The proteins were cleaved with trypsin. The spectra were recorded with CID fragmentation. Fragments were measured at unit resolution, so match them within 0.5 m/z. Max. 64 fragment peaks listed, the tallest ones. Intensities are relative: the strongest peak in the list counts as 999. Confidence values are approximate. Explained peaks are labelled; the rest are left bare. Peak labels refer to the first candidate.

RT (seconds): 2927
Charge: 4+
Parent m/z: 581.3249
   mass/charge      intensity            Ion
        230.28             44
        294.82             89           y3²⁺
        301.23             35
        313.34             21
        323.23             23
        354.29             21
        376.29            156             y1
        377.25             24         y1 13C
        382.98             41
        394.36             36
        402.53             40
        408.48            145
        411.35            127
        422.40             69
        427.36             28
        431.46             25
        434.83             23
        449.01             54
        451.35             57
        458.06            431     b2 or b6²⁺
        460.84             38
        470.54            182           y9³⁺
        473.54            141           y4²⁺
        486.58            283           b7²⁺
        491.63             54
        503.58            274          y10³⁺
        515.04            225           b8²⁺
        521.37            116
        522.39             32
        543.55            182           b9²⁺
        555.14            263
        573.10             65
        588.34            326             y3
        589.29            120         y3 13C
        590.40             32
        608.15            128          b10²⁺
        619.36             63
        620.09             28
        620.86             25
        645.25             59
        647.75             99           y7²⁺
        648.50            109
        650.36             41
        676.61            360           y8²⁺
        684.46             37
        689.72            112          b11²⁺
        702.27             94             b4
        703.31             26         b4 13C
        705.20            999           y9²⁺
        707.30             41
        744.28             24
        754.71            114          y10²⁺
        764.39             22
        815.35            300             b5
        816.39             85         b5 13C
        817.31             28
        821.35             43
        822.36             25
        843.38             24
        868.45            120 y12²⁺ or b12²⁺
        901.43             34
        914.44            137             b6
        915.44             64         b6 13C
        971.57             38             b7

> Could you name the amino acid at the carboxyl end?
Lysine (K)

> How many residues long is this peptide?
The peptide has 15 residues.

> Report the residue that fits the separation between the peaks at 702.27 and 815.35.
The gap equals 113.08 and corresponds to leucine or isoleucine (L/I), which has a residue mass of 113.08.

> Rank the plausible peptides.
(+229.16)-DLEDIVGGGEYK(+229.16)PDK(+229.16)
Conf.: near certain

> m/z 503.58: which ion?
m/z 503.58 is due to y10³⁺, that is, the last 10 residues (VGGGEYKPDK), charge 3+.

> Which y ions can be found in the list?
y1, y3, y4, y7, y8, y9 and y10.

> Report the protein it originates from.
CD99 antigen-like protein 2 (CD99L2, Q8TCZ2), residues 149 to 163.

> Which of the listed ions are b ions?
b4, b5, b6, b7, b8, b9, b10 and b11.